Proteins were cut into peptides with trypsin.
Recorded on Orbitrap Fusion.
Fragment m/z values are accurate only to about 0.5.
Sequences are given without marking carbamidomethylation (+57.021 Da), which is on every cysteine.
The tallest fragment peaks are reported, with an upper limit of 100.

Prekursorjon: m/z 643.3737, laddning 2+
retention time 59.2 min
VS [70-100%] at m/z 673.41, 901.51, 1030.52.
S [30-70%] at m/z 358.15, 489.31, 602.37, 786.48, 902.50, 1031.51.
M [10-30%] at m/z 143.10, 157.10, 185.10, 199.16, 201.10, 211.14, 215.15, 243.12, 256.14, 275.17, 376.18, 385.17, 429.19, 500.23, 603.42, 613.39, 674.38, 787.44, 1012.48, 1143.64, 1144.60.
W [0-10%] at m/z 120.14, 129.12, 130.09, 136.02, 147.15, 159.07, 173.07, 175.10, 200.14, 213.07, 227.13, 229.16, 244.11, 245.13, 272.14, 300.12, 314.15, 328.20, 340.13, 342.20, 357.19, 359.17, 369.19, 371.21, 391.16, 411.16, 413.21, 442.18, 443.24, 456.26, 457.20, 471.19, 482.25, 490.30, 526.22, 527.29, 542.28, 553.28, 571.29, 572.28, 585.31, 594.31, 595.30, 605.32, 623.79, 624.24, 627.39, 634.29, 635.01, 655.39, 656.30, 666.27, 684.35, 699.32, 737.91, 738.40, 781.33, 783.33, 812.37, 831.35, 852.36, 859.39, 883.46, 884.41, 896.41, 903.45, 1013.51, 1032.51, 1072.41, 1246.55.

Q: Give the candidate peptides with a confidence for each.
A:
1. AALEDIAILTGAK, 99%

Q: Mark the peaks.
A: {"129.12": "y1-H2O", "130.09": "y1-NH3", "143.10": "b2", "147.15": "y1", "201.10": "y2-NH3", "256.14": "b3", "275.17": "y3", "328.20": "y7-H2O++", "357.19": "a4", "358.15": "y4-H2O", "376.18": "y4", "385.17": "b4", "471.19": "y5-H2O", "482.25": "b5-H2O", "489.31": "y5", "490.30": "y5 13C", "500.23": "b5", "572.28": "y11++", "602.37": "y6", "603.42": "y6 13C", "613.39": "b6", "655.39": "y7-H2O", "666.27": "b7-H2O", "673.41": "y7", "674.38": "y7 13C", "684.35": "b7", "786.48": "y8", "787.44": "y8 13C", "883.46": "y9-H2O", "901.51": "y9", "902.50": "y9 13C", "1012.48": "y10-H2O", "1030.52": "y10", "1031.51": "y10 13C", "1143.64": "y11", "1144.60": "y11 13C"}

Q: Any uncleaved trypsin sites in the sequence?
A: No site was missed.

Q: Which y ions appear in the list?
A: y1, y3, y4, y5, y6, y7, y8, y9, y10 and y11.